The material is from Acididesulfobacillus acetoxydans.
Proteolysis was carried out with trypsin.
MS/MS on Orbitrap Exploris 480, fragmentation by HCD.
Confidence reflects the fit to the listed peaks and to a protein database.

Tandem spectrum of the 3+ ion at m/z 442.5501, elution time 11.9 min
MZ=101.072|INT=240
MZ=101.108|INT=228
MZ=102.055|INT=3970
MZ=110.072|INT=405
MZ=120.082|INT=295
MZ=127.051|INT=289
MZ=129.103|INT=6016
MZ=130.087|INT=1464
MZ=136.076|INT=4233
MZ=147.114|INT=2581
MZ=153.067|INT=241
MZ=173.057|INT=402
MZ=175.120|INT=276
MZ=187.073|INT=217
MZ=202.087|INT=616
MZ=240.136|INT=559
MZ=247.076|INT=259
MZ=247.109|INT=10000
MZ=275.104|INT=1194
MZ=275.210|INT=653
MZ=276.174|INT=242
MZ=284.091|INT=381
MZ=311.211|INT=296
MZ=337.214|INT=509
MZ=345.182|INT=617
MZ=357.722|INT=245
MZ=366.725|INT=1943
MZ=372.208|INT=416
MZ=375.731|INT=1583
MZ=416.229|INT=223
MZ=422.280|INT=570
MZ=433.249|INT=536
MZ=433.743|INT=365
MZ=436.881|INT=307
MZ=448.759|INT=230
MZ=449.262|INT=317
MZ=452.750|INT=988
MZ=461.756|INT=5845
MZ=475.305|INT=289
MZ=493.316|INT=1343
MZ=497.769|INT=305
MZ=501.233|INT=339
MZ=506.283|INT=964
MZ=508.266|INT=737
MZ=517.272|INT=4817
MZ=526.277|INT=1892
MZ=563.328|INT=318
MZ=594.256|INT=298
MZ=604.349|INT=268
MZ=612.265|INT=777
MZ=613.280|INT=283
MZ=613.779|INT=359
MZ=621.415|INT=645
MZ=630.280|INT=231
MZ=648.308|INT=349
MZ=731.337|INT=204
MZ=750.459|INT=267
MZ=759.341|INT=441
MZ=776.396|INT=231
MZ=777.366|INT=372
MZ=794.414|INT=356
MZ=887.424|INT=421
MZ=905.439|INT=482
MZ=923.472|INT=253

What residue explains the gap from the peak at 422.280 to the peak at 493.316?
The step is 71.036; alanine (A) has residue mass 71.037 and matches it.

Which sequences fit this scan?
* [Gln->pyro-Glu]-QYEGDEKAFKK	90%

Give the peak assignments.
imm(Q) (101.072), imm(K) (101.108), imm(E) (102.055), imm(F) (120.082), y1-H2O (129.103), y1-NH3 (130.087), imm(Y) (136.076), y1 (147.114), int. GD (173.057), int. EG (187.073), a2 (247.109), b2 (275.104), y2 (275.210), int. FK (276.174), y5^2 (311.211), y6-H2O^2 (366.725), y6^2 (375.731), y3 (422.280), y7^2 (433.249), p-NH3^3 (436.881), y8-H2O^2 (452.750), y8^2 (461.756), y4-H2O (475.305), y4 (493.316), y9-H2O^2 (517.272), y9^2 (526.277), y5 (621.415), y6 (750.459)